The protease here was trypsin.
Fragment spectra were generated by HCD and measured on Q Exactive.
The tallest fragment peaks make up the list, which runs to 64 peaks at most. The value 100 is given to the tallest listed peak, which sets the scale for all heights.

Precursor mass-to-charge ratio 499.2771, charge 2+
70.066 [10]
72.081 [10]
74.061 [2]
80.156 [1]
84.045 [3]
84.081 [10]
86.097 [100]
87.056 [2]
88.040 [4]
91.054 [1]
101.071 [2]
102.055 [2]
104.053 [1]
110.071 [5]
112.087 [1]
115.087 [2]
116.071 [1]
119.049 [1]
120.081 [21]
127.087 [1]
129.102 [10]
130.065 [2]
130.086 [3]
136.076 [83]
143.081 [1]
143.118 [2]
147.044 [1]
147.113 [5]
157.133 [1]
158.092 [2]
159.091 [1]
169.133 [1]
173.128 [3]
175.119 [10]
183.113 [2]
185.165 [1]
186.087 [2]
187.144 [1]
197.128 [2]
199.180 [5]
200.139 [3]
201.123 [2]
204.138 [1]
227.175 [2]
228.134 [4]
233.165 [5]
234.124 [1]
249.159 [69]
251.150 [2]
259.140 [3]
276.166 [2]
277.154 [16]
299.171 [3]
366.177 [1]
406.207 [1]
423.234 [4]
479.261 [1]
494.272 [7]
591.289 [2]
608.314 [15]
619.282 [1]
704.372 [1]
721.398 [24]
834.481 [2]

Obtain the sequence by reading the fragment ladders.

The precursor at m/z 499.2771 with charge 2+ has a neutral mass of 996.540 Da.

y series from the C-terminal end, starting value H2O + H+ (19.018):
y1 175.119: +156.101 = R
y2 276.166: +101.047 = T
y3 423.234: +147.068 = F
y4 494.272: +71.038 = A
y5 608.314: +114.042 = N
y6 721.398: +113.084 = L/I
y7 834.481: +113.083 = L/I
Subtract the last y ion from the whole peptide (MH+): 163.07 = Y

Answer: the peptide is YIINAFTR, with calculated mass 996.539 Da. The ladders do not distinguish L from I.

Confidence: 0.99
Marked peaks: 74.061 = Imm-T; 86.097 = Imm-L/I; 87.056 = Imm-N; 112.087 = Imm-R-NH3; 120.081 = Imm-F; 136.076 = Imm-Y; 158.092 = y1-NH3; 175.119 = y1; 186.087 = NA internal; 199.180 = II-CO internal; 200.139 = IN-CO internal; 227.175 = II internal; 228.134 = IN internal; 249.159 = a2; 276.166 = y2; 277.154 = b2; 299.171 = INA internal; 406.207 = y3-NH3; 423.234 = y3; 494.272 = y4; 591.289 = y5-NH3; 608.314 = y5; 704.372 = b6-H2O; 721.398 = y6; 834.481 = y7